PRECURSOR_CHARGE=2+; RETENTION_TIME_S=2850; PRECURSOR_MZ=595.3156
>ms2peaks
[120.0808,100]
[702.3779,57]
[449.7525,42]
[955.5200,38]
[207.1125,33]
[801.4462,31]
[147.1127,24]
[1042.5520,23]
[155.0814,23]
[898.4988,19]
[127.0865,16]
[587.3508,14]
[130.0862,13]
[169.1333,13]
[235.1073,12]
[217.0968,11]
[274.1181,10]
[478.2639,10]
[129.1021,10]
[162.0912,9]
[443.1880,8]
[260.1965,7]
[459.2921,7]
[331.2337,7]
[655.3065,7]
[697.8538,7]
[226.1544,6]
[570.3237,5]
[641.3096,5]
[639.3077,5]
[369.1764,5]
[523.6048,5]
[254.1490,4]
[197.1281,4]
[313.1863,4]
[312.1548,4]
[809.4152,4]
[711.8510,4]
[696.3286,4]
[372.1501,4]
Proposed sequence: FSGPVDQQAIK
Posterior probability: 0.99
Mods: none
Error: +2.3 ppm
Bonds covered: 10 of 10
Species: Trichoplusia ni
Measured neutral mass: 1188.617 Da
Order not shown by the fragments: none
Annotated peaks:
120.08 → Imm-F
702.38 → y6+
449.75 → y8++
955.52 → y9+
207.11 → a2+
801.45 → y7+
147.11 → y1+
1042.55 → y10+
155.08 → internal GP
898.50 → y8+
127.09 → internal GP-CO
587.35 → y5+
130.09 → y1-NH3+
169.13 → internal PV-CO
235.11 → b2+
217.10 → b2-H2O+
274.12 → b3-H2O+
478.26 → y9++
129.10 → y1-H2O+
443.19 → internal DQQA
260.20 → y2+
459.29 → y4+
331.23 → y3+
570.32 → y5-NH3+
639.31 → internal PVDQQA
369.18 → internal GPVD
254.15 → internal GPV
197.13 → internal PV
313.19 → internal QAI
312.15 → internal PVD
372.15 → internal DQQ

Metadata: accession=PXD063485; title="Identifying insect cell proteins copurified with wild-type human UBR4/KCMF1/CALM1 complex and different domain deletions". The sample under study is from Trichoplusia ni. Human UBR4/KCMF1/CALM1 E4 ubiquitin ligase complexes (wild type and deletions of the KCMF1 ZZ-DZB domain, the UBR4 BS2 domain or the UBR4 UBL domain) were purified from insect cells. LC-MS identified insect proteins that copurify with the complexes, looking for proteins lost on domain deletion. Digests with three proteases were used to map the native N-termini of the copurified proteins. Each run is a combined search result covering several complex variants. Sample details: strain: High Five cells; material: purified recombinant human UBR4/KCMF1/CALM1 complex with copurified insect proteins; extract: HisTrap affinity and size-exclusion purification. Enzyme used for proteolysis: trypsin. Data were collected with HCD fragmentation on Orbitrap Exploris 480.